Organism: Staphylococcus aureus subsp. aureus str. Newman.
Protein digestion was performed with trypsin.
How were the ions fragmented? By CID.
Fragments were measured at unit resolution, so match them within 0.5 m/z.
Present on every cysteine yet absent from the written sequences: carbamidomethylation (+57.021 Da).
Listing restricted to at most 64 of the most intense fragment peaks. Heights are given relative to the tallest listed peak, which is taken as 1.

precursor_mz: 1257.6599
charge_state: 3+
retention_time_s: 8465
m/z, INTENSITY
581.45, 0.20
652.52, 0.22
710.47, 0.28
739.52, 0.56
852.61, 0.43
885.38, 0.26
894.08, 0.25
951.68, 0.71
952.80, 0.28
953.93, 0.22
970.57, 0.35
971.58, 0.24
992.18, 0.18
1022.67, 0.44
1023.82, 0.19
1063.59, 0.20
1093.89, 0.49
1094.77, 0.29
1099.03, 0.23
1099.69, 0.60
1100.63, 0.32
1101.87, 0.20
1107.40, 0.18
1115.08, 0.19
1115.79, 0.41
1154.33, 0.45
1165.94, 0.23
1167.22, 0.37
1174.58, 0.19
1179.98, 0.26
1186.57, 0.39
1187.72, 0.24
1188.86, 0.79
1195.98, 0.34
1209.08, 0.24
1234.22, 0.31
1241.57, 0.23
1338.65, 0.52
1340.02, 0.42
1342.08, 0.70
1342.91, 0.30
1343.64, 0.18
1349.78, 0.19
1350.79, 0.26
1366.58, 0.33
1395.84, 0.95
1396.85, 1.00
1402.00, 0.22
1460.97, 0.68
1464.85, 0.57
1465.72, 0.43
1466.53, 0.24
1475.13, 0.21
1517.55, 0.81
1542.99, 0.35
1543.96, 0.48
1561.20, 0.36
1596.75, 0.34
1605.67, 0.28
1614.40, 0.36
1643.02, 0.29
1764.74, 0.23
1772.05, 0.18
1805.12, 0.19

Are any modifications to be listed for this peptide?
Modified: yes (a heavy SILAC label on R1, a heavy SILAC label on K13 and a heavy SILAC label on R35).

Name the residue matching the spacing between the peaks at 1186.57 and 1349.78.
The two peaks differ by 163.21; this matches tyrosine (Y), residue mass 163.06.

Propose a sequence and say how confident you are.
1. R[Label:13C(6)15N(4)]VSIDELFESYDK[Label:13C(6)15N(2)]GELTEVFGSGTAAVISPVGTLR[Label:13C(6)15N(4)] (confidence 99%)

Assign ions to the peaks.
1396.85  y15 isotope
1395.84  y15
1188.86  b20++
951.68  y9
1099.69  b9
1464.85  b12
739.52  y7
1093.89  y11
1154.33  y23++
1022.67  y10
1465.72  b12 isotope
852.61  y8
1340.02  b24++
1186.57  b10
970.57  b8
1542.99  y16
1100.63  b9 isotope
1094.77  y11 isotope
710.47  b6
952.80  y9 isotope
894.08  b15++
971.58  b8 isotope
1187.72  b10 isotope
652.52  y6
1475.13  y28++
581.45  b5
1023.82  y10 isotope
1349.78  b11
1115.08  b19++
992.18  b17-H2O++

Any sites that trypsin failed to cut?
None.

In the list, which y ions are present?
y6, y7, y8, y9, y10, y11, y15, y16, y23 and y28.

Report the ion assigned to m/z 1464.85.
The ion b12 accounts for m/z 1464.85: the first 12 residues (RVSIDELFESYD), charge 1+.

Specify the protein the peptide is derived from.
Probable branched-chain-amino-acid aminotransferase (ilvE, P63512), residues 279 to 313.